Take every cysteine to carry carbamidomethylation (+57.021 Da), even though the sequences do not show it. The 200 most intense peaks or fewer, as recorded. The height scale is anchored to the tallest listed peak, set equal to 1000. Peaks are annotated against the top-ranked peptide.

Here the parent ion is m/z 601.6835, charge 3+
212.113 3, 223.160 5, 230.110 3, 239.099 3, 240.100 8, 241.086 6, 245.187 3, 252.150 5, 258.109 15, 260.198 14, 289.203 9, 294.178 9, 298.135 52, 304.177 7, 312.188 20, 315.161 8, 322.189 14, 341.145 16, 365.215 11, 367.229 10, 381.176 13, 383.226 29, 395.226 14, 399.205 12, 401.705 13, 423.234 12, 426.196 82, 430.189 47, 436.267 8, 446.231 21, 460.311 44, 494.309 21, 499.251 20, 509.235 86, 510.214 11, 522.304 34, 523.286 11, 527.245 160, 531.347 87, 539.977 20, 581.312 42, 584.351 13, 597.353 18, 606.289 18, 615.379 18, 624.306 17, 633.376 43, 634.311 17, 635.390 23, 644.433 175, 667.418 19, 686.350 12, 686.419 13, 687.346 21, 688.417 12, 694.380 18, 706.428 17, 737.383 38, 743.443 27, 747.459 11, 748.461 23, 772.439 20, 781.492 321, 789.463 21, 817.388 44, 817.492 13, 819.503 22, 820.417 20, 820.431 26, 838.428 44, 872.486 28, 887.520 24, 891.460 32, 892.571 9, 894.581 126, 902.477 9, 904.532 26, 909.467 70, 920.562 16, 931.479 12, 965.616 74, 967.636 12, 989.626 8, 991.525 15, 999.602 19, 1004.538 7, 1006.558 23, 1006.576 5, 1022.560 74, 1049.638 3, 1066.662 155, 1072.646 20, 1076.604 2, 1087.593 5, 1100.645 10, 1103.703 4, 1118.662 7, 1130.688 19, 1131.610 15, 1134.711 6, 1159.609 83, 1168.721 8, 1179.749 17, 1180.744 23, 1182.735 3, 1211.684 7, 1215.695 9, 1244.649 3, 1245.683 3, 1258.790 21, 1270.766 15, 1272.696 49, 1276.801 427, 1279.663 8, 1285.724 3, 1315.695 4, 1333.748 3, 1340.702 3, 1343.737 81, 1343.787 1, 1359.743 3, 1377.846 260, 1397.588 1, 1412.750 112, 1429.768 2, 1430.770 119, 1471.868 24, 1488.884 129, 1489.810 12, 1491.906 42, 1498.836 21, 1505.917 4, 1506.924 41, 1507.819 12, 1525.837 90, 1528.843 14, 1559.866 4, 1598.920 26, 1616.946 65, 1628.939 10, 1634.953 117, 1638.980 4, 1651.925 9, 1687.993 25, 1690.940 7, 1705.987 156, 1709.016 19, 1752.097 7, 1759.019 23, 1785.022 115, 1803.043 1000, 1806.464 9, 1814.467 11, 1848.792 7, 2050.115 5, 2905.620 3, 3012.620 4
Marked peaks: y2 260.198 | y4 460.311 | y5 531.347 | y6 644.433 | y7 781.492 | y8 894.581 | y9 965.616 | y10 1066.662 | y11 1179.749 | y12 1276.801 | y13 1377.846 | y14 1505.917 | y15 1634.953 | y16 1705.987 | b3 298.135 | b4 426.196 | b5 527.245 | b6 624.306 | b7 737.383 | b8 838.428 | b9 909.467 | b10 1022.560 | b11 1159.609 | b12 1272.696 | b13 1343.737 | b14 1430.770 | b15^2+ 772.439 | y10-NH3 1049.638 | y12-H2O 1258.790 | y14-NH3 1488.884 | y15-H2O 1616.946 | y16-H2O 1687.993 | b5-H2O 509.235 | b5-NH3 510.214 | b6-H2O 606.289 | b8-H2O 820.417 | b9-H2O 891.460 | b10-H2O 1004.538 | b14-H2O 1412.750 | b15-H2O 1525.837 | a5 499.251 | a11 1131.610 | parent 1803.043 | EQ-H2O internal 240.100 | EQ internal 258.109 | ALH internal 322.189 | TALH internal 423.234 | PLTALH internal 633.376 | y11 M+1 1180.744
Likeliest peptide: PAEQTPLTALHLASLIK [near certain, 99%]
Theoretical neutral mass: 1802.0302 Da
Mass error: -0.8 ppm
Bonds covered: 15 of 16
Precursor neutral mass: 1802.029 Da
Order not fixed by the main ion series: I16-K17

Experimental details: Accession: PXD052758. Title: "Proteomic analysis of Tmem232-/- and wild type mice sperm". The material is from Mus musculus. Recorded for this sample: material: sperm from caudal epididymis; time: 8 weeks old; multiplexed genotypes: Tmem232 knockout and wild type. Digestion of the proteins employed trypsin. Instrument of acquisition: timsTOF Pro. These are deconvoluted peaks, so an ion of higher charge, the precursor included, can appear at its 1+ m/z.